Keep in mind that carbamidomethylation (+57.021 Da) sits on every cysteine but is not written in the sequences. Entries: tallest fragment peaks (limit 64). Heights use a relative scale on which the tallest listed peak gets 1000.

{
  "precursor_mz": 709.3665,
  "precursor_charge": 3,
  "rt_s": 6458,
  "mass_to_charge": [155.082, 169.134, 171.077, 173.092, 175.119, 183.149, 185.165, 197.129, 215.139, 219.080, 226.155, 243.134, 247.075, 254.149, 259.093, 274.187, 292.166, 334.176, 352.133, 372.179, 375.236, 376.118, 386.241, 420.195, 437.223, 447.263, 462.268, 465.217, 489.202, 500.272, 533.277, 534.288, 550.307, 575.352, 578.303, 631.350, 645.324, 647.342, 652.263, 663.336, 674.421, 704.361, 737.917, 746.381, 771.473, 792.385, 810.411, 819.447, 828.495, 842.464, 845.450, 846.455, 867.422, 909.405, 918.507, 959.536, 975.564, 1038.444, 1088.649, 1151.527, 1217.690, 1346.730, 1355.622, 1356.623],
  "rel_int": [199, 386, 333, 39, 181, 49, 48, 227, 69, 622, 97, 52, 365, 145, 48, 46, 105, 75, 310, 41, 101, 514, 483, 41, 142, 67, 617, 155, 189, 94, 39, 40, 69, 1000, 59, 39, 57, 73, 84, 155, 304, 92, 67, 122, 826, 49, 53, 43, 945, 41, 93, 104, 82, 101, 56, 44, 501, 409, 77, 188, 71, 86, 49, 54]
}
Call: DMEIYKEEIFGPVLSTVR 99%
PTMs: none | Formula: C96H152N22O30S | Mass error: +0.5 ppm | Intensity explained: 79% | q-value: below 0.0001 | Source protein: methylmalonate-semialdehyde dehydrogenase (CoA acylating) (Pden_4479, A1BAJ9) | Residues: 377-394 | Species: Paracoccus denitrificans
Peaks accounted for:
* 175.119 = y1
* 274.187 = y2
* 375.236 = y3
* 462.268 = y4
* 575.352 = y5
* 674.421 = y6
* 771.473 = y7
* 386.241 = y7++
* 828.495 = y8
* 975.564 = y9
* 1088.649 = y10
* 1217.690 = y11
* 1346.730 = y12
* 737.917 = y13++
* 819.447 = y14++
* 247.075 = b2
* 376.118 = b3
* 489.202 = b4
* 652.263 = b5
* 909.405 = b7
* 1038.444 = b8
* 1151.527 = b9
* 1355.622 = b11
* 867.422 = b15-H2O++
* 219.080 = a2
* 155.082 = GP internal
* 169.134 = PV-CO internal
* 197.129 = PV internal
* 215.139 = EI-CO internal
* 243.134 = EI internal
* 254.149 = GPV internal
* 259.093 = EE internal
* 292.166 = YK internal
* 372.179 = EEI internal
* 500.272 = KEEI internal
* 1356.623 = b11 isotope

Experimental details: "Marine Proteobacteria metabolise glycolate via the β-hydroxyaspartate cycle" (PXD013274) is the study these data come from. This one is from Paracoccus denitrificans PD1222. Proteins were digested with trypsin. Tandem mass spectra were obtained on Q Exactive.